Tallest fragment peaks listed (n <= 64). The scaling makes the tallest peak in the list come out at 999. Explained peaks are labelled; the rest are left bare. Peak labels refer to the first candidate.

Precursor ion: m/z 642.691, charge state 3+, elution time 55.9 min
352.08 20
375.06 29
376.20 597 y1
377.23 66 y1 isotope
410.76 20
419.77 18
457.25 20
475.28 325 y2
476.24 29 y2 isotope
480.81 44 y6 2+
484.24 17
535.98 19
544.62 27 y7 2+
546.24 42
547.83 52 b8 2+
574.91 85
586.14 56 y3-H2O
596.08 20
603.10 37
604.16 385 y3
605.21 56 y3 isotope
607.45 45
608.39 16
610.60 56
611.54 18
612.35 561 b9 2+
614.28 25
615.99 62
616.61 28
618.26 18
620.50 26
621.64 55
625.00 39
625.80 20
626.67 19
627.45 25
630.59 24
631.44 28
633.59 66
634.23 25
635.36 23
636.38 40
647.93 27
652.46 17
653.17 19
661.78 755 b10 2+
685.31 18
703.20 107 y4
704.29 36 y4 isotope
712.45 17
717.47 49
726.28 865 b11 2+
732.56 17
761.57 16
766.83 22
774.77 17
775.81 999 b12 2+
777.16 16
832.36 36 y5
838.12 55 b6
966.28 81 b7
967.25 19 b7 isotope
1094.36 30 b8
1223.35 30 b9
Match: (tmt)-GTYSSLQQEVEVK(tmt)
ID confidence: 99%
Other contenders: none
Modifications: a TMT 6/10/11-plex tag on the N-terminus and a TMT 6/10/11-plex tag on K13
Theoretical neutral mass: 1925.0512 Da
Protein match: Kinesin-like protein KIF3C (Kif3c, O35066)
Species: Mus musculus
Observed mass: 1925.051 Da
Stretches of unproven order: G1-L6

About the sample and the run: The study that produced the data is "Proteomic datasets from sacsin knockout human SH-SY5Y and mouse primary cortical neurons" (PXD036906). The sample is from Mus musculus. The proteins were cleaved with trypsin. Fragmentation by CID. Fragment masses are of low resolution, good to about 0.5 m/z.